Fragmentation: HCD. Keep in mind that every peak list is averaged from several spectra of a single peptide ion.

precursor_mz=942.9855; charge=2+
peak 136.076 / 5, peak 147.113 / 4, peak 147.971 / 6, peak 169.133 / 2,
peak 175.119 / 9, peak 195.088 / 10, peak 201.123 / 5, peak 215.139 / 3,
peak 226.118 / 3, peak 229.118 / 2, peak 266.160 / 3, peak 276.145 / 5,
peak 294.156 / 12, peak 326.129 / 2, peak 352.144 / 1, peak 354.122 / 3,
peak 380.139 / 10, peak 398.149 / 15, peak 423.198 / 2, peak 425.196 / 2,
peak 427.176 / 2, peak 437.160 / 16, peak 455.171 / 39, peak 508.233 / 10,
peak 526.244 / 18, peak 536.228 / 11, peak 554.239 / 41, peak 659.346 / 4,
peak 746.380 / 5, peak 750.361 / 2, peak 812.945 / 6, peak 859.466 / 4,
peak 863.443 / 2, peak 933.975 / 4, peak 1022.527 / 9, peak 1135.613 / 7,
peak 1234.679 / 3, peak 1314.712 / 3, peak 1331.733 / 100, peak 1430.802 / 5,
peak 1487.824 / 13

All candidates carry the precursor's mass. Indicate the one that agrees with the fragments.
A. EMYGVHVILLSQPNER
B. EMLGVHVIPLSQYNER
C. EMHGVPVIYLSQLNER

Option C. Count of matched b and y ions: 2 for A, 2 for B and 16 for C.

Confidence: very strong
Peak assignments:
y1 175.119
y5 659.346
y6 746.380
y7 859.466
y8 1022.527
y9 1135.613
y10 1234.679
y11 1331.733
y12 1430.802
y13 1487.824
y14 2+ 812.945
b3 398.149
b4 455.171
b5 554.239
b7 750.361
b8 863.443
y11-NH3 1314.712
b3-H2O 380.139
b4-H2O 437.160
b5-H2O 536.228
a4 427.176
a5 526.244
precursor-H2O 2+ 933.975
internal HG 195.088
internal LS 201.123
internal HGV 294.156
internal MHG 326.129
internal MHGV 425.196
imm(Y) 136.076